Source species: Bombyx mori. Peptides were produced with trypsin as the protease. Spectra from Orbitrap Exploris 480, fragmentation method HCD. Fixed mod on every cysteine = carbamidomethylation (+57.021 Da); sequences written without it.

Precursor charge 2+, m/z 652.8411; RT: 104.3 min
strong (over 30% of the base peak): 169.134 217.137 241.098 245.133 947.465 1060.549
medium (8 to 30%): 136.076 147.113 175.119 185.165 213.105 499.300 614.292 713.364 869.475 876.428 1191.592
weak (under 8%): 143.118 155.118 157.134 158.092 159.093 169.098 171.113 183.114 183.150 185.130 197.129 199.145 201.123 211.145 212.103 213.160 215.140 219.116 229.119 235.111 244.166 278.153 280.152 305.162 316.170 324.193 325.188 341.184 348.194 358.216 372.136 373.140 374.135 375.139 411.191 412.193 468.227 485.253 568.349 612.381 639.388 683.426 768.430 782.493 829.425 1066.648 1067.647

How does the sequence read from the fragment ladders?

The neutral mass of the precursor (m/z 652.8411, 2+) is 1303.668 Da.

The y-ion series, read from the C-terminus, with a start of 19.018 (water plus a proton):
y1 175.119: +156.101 = R
y3 485.253: +310.134 = tentatively F + Y, order unknown
y4 614.292: +129.039 = E
y5 713.364: +99.072 = V
y6 876.428: +163.064 = Y
y7 947.465: +71.037 = A
y8 1060.549: +113.084 = L/I
y9 1191.592: +131.043 = M
Last y -> MH+ (whole peptide): 113.08 = L/I

b-ion series, N-terminus onward, starting at 1.007 (a proton):
b2 245.133: +244.126 = tentatively F + P, or L/I + M, order unknown
b3 358.216: +113.083 = L/I

Result: LMLAYVE<gap 310.134>R, incomplete where a mass is shown. I and L are not distinguished.

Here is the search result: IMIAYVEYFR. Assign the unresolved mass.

YF accounts for the 310.134 gap (calc. 310.132).
Its calculated mass is 1303.663 Da, and the precursor gives 1303.668.

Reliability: 99%
Ions assigned: Imm-Y (136.076), int. IA-CO (157.134), y1-NH3 (158.092), y1 (175.119), int. IA (185.130), int. VE-CO (201.123), a2 (217.137), int. VE (229.119), b2 (245.133), y2-NH3 (305.162), int. MIA (316.170), int. IAY (348.194), b3 (358.216), y3-NH3 (468.227), y3 (485.253), y4 (614.292), y5 (713.364), y6 (876.428), y7 (947.465), y8 (1060.549), y9 (1191.592)